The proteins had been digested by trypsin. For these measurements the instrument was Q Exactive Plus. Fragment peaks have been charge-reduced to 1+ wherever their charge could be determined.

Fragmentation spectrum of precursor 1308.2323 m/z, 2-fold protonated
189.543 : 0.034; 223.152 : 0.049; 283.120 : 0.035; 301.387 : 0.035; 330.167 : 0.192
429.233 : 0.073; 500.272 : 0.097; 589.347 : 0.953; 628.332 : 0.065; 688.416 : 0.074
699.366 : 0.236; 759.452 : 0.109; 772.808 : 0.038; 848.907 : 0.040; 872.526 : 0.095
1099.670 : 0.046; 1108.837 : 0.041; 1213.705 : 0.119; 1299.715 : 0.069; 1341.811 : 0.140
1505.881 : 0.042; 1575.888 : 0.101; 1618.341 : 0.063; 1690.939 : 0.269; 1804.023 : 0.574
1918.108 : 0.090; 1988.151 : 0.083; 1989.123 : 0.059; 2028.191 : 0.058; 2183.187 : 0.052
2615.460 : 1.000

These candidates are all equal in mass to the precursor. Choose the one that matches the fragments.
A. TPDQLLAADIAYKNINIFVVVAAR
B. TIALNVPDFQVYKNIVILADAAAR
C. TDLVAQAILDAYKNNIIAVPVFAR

Choose C, TDLVAQAILDAYKNNIIAVPVFAR. Matched ions (b and y): 0 for A, 0 for B and 16 for C.

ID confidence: firm, 99%
Identified fragments: 589.347 is y5, 688.416 is y6, 759.452 is y7, 872.526 is y8, 1099.670 is y10, 1213.705 is y11, 1341.811 is y12, 1575.888 is y14, 1690.939 is y15, 1804.023 is y16, 1988.151 is y18, 330.167 is b3, 429.233 is b4, 500.272 is b5, 628.332 is b6, 699.366 is b7, 1299.715 is precursor-17^2+, 2615.460 is precursor